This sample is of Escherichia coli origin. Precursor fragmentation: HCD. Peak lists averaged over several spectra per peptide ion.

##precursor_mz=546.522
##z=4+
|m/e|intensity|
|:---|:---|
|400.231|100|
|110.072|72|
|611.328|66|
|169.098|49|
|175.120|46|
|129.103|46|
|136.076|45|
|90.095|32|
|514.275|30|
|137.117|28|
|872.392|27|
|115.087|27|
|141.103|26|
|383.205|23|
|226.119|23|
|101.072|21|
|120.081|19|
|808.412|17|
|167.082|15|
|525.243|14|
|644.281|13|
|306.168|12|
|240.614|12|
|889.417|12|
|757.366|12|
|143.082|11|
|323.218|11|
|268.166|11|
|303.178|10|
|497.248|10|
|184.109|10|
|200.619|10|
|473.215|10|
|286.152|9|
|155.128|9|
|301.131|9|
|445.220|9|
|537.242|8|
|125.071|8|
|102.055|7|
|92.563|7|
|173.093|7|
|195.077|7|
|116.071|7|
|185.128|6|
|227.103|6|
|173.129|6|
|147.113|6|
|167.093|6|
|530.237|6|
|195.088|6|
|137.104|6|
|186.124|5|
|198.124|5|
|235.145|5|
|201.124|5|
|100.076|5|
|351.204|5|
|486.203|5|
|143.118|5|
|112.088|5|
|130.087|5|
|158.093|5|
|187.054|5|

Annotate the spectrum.
175.120 y1, 303.178 y2, 400.231 y3, 200.619 y3(2+), 514.275 y4, 611.328 y5, 306.168 y5(2+), 173.093 b2, 473.215 b4, 530.237 b5, 644.281 b6, 757.366 b7, 872.392 b8, 158.093 y1-NH3, 286.152 y2-NH3, 383.205 y3-NH3, 497.248 y4-NH3, 445.220 a4, 141.103 int(PA-CO), 167.093 int(HG-CO), 169.098 int(PA), 173.129 int(VT-CO), 195.088 int(HG), 198.124 int(PQ-CO), 201.124 int(VT), 226.119 int(PQ), 268.166 int(PAV), 301.131 int(YH), 101.072 imm Q, 110.072 imm H, 112.088 imm R-NH3, 136.076 imm Y

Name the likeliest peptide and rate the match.
ATYHGNIDKPAVTCTPNPQR
P(correct): 99%

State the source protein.
Alkaline phosphatase (phoA, P00634), residues 295 to 314.

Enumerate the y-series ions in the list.
y1, y2, y3, y4 and y5.

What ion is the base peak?
The peak at m/z 400.231 is assigned to y3, which represents the last 3 residues (PQR), charge 1+.